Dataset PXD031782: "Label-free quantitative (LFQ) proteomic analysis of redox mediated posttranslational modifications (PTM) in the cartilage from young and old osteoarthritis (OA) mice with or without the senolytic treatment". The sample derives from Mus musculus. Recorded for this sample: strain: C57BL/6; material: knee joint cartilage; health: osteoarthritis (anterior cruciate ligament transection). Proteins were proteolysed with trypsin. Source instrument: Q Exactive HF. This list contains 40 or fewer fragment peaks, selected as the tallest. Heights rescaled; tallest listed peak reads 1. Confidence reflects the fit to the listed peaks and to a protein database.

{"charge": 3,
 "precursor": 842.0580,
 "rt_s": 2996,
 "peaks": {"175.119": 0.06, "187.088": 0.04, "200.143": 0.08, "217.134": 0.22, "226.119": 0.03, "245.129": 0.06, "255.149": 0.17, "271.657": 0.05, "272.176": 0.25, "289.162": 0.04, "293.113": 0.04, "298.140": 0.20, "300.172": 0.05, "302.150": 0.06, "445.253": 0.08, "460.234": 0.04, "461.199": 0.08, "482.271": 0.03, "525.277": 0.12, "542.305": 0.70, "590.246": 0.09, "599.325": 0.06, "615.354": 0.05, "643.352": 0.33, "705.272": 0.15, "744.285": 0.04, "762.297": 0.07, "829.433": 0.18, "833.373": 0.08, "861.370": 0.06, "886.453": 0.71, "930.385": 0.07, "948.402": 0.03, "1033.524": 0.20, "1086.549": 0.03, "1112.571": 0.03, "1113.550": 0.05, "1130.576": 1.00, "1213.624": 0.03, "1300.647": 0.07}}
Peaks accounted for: 175.119 (y1), 289.162 (y2), 445.253 (y4), 542.305 (y5), 271.657 (y5^2), 643.352 (y6), 829.433 (y7), 886.453 (y8), 1033.524 (y9), 1130.576 (y10), 300.172 (b2), 525.277 (y5-NH3), 1112.571 (y10-H2O), 1113.550 (y10-NH3), 1300.647 (y12-CH4SO), 272.176 (a2), 217.134 (int(PF-CO)), 245.129 (int(PF)), 293.113 (int(EY)), 298.140 (int(PAE)), 302.150 (int(PFG)), 590.246 (int(PAEYE)), 705.272 (int(PAEYED))
Match: WLPAEYEDGVSM[+15.9949]PFGWTPGVNR
Match probability: 90%
Molecular formula: C116H162N28O34S; Mass error: -0.3 ppm; Bond coverage: 10 of 21; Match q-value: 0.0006; Residues the ladder does not order: W1-L2, P3-M12, G19-V20